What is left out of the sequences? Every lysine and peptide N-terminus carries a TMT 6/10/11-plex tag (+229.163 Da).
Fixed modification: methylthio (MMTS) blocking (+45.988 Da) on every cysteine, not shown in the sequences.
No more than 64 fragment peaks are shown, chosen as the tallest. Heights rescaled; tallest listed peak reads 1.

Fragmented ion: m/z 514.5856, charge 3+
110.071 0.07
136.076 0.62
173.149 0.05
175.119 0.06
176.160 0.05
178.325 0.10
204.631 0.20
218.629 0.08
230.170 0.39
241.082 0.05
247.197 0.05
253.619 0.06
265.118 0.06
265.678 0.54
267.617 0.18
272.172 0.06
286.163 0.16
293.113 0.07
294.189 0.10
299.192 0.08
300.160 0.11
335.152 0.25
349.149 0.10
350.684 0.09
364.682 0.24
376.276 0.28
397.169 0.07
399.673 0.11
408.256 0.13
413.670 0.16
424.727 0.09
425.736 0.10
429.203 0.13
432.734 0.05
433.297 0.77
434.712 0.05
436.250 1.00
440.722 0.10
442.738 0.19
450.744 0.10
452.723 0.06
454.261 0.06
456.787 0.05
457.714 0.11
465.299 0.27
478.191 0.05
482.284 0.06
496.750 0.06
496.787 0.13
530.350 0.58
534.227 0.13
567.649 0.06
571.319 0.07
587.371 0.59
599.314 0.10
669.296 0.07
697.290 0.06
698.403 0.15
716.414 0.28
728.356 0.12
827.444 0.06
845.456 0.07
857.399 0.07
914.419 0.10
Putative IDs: {"S(+79.97)HYEEGPGK": "confident, 99%"}
Elemental formula: C59[13C]8H103N14[15N]2O23P; Share of listed intensity explained: 71%; Backbone bonds with an ion: 8 of 8; Source protein: Cytochrome c oxidase subunit 7C, mitochondrial (Cox7c, P17665); Position in protein: 17-25; Stretches of unproven order: none
Peak assignments:
H immonium: 110.07
Y immonium: 136.08
b2-H3PO4++: 218.63
cleaved tag: 230.17
int. YE-CO: 265.12
y3++: 265.68
b2++: 267.62
int. YE: 293.11
y4++: 294.19
b3-H3PO4++: 300.16
b3++: 349.15
b4-H3PO4++: 364.68
y1: 376.28
b1: 397.17
b4++: 413.67
b5-H3PO4++: 429.20
y2: 433.30
b2-H3PO4: 436.25
b6-H3PO4++: 457.71
b5++: 478.19
y3: 530.35
b2: 534.23
y4: 587.37
b3-H3PO4: 599.31
a3: 669.30
b3: 697.29
y5-H2O: 698.40
y5: 716.41
b4-H3PO4: 728.36
y6-H2O: 827.44
y6: 845.46
b5-H3PO4: 857.40
b6-H3PO4: 914.42

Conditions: The sample was taken from Mus musculus. The peptides result from digestion with trypsin. Instrument = Orbitrap Fusion Lumos.